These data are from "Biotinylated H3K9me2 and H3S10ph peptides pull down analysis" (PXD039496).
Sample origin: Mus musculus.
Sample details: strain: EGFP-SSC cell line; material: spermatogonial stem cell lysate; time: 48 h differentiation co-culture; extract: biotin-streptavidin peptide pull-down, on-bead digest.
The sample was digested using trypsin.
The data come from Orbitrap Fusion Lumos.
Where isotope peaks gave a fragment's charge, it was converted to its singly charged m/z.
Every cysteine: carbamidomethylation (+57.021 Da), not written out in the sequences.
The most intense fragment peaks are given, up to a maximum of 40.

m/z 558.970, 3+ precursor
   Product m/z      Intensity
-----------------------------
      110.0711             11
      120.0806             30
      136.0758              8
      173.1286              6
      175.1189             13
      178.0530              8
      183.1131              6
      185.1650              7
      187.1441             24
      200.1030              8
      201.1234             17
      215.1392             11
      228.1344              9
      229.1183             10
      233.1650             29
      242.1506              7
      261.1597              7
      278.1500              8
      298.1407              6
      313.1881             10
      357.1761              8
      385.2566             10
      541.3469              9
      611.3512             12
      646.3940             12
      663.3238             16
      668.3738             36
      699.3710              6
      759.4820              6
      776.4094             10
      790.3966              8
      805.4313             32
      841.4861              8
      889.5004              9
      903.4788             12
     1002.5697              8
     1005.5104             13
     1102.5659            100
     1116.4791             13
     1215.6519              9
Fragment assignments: 1102.5659 [y10+]; 668.3738 [y6+]; 805.4313 [y7+]; 120.0806 [imm(F)]; 233.1650 [a2+]; 1005.5104 [y9+]; 175.1189 [y1+]; 611.3512 [y5+]; 110.0711 [imm(H)]; 313.1881 [internal LQA]; 385.2566 [y3+]; 1215.6519 [y11+]; 200.1030 [internal QA]; 261.1597 [b2+]; 242.1506 [internal LQ]; 298.1407 [internal PAE]
Matches:
  FLQALPAEHGPEPLR (prob. 0.99)
Mods: none; Formula: C77H119N21O21; Monoisotopic mass: 1673.8889 Da; Explained intensity: 58%; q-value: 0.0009; Source protein: Chromodomain-helicase-DNA-binding protein 1-like (Chd1l, Q9CXF7); Location: 8-22; Precursor neutral mass: 1673.888 Da; Order not shown by the fragments: F1-L2, Q3-A4, A7-E8, P11-E12, P13-L14